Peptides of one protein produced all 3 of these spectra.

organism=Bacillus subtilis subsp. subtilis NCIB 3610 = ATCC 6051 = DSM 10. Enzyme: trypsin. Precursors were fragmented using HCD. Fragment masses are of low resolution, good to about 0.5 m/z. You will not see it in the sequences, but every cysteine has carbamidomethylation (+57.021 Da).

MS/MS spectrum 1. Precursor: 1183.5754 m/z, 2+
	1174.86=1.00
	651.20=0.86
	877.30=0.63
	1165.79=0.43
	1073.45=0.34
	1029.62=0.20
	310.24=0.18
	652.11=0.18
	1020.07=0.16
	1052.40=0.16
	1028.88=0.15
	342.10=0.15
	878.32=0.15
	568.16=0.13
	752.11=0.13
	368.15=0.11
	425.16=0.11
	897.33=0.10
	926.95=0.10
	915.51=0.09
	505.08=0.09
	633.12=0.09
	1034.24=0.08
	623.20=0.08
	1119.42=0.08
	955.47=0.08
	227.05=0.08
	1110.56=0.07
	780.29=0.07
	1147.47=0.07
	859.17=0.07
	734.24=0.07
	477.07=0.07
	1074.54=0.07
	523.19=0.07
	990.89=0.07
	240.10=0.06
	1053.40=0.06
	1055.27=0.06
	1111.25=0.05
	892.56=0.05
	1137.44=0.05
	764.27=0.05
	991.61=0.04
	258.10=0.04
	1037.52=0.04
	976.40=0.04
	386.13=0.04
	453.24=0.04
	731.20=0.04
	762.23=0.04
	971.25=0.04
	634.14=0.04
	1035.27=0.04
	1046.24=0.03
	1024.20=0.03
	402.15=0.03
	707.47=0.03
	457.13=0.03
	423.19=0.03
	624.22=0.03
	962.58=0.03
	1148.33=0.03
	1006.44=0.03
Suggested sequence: EQQAGHTYHIKPVPEPEDYK (99%)
Peak labels: [(240.10, "b2-H2O"), (258.10, "b2"), (310.24, "y2"), (368.15, "b3-H2O"), (386.13, "b3"), (425.16, "y3"), (457.13, "b4"), (623.20, "a6"), (633.12, "b6-H2O"), (651.20, "y5 or b6"), (734.24, "b7-H2O"), (762.23, "y6-H2O"), (780.29, "y6"), (877.30, "y7"), (878.32, "y7 iso1"), (897.33, "b8-H2O"), (915.51, "b8"), (926.95, "y15^2"), (955.47, "y16^2"), (976.40, "y8"), (1028.88, "b18^2"), (1034.24, "b9-H2O"), (1035.27, "b9-H2O iso1"), (1052.40, "b9"), (1053.40, "b9 iso1"), (1073.45, "y9"), (1074.54, "y9 iso1"), (1147.47, "b10-H2O"), (1148.33, "b10-H2O iso1"), (1174.86, "prec-H2O^2")]

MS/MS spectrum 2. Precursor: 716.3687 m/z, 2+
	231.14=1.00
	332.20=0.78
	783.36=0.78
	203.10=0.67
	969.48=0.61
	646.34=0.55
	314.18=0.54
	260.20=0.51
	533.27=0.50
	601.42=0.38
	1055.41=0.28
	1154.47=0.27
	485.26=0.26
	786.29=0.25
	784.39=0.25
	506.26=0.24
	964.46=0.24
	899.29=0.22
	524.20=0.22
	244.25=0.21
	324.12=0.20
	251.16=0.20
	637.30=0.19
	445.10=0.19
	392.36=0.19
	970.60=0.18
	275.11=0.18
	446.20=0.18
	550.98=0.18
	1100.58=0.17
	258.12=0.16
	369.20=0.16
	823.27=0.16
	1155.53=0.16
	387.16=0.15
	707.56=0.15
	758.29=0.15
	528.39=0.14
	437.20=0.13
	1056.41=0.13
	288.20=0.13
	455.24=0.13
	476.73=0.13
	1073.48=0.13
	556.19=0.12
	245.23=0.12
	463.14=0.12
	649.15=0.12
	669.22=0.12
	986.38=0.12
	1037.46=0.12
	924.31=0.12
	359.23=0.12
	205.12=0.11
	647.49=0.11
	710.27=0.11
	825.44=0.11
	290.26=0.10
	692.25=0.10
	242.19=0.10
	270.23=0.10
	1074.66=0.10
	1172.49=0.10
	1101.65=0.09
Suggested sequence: TETMWHLSSVIK (99%)
Peak labels: [(203.10, "a2"), (231.14, "b2"), (242.19, "y2-H2O"), (260.20, "y2"), (314.18, "b3-H2O"), (332.20, "b3"), (359.23, "y3"), (392.36, "y7^2"), (445.10, "b4-H2O"), (463.14, "b4"), (485.26, "y8^2"), (533.27, "y5"), (550.98, "y9^2"), (601.42, "y10^2"), (646.34, "y6"), (647.49, "y6 iso1"), (649.15, "b5"), (707.56, "prec-H2O^2"), (783.36, "y7"), (784.39, "y7 iso1"), (786.29, "b6"), (899.29, "b7"), (969.48, "y8"), (970.60, "y8 iso1"), (986.38, "b8"), (1055.41, "b9-H2O"), (1056.41, "b9-H2O iso1"), (1073.48, "b9"), (1074.66, "b9 iso1"), (1100.58, "y9"), (1101.65, "y9 iso1"), (1154.47, "b10-H2O"), (1155.53, "b10-H2O iso1"), (1172.49, "b10")]

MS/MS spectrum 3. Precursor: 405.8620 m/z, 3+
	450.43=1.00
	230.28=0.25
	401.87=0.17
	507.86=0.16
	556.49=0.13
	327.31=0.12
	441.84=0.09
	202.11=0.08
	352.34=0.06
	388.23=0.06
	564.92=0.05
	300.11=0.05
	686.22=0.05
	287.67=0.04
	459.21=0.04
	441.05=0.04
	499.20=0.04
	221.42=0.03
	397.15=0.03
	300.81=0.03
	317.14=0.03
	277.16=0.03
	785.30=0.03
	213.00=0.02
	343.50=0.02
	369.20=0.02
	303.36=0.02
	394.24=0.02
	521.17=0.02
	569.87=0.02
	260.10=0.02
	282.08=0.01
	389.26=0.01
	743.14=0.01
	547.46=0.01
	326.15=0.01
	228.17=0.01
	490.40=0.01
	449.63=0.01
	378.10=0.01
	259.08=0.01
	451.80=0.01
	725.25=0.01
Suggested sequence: SNDPVEDQRR (99%)
Peak labels: [(202.11, "b2"), (230.28, "y3^2"), (287.67, "y4^2"), (300.11, "b3-NH3"), (317.14, "b3"), (352.34, "y5^2"), (397.15, "b4-NH3"), (401.87, "y6^2"), (450.43, "y7^2"), (459.21, "y3"), (507.86, "y8^2"), (564.92, "y9^2")]

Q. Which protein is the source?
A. Isochorismate synthase DhbC (dhbC, P45744).

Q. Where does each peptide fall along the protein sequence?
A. EQQAGHTYHIKPVPEPEDYK (109-128), SNDPVEDQRR (223-232), TETMWHLSSVIK (275-286).

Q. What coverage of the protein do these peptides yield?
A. 42 out of 398 residues (11%).